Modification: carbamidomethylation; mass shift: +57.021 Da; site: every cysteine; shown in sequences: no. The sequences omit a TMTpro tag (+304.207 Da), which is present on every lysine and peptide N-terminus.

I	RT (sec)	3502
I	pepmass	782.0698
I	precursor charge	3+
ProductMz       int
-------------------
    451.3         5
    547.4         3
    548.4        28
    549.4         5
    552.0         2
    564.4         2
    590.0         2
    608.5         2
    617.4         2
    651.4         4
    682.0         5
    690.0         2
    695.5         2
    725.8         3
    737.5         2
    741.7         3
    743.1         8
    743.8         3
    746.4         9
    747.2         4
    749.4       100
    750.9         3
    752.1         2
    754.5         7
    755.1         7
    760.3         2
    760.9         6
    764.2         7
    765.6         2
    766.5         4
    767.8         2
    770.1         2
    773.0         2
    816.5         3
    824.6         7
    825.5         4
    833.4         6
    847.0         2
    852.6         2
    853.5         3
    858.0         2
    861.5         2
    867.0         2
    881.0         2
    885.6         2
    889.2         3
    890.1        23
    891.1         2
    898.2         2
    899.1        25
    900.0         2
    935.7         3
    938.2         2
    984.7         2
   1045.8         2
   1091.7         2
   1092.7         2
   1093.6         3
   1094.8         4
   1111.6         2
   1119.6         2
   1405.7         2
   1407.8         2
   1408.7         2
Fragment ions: y1 +K at 451.3, y2 +P at 548.4, y5 +GTM(+15.99) at 853.5, y7 +EE at 1111.6, b2 +LM at 549.4, b4 +HM(+15.99) at 833.4, b9++ at 682.0, b10++ +E at 746.4, b13++ +GTM(+15.99) at 899.1, y7-H2O++ at 547.4, b13-H2O++ or y13-NH3++ at 890.1
Candidates:
1. LMHM(+15.99)ADTIEEGTM(+15.99)PK - moderate, 75%
2. LM(+15.99)HMADTIEEGTM(+15.99)PK - very weak, 20%
The doubt is over which residue is modified.
Protein match: Guanine nucleotide-binding protein G(t) subunit alpha-1 (GNAT1, P11488) | Protein positions: 103-117

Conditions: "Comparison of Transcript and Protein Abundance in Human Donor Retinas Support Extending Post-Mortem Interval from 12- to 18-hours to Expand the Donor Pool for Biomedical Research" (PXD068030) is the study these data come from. Source organism: Homo sapiens. Conditions of this sample: material: retina (macular punch inferior to fovea); mixed in multiplex: post-mortem interval 12 h and 18 h, 7 donors; fraction: high pH fraction 23% acetonitrile. Peptides were generated by digestion with trypsin. Spectra were recorded on Orbitrap Eclipse using CID fragmentation. Fragment masses are of low resolution, good to about 0.5 m/z.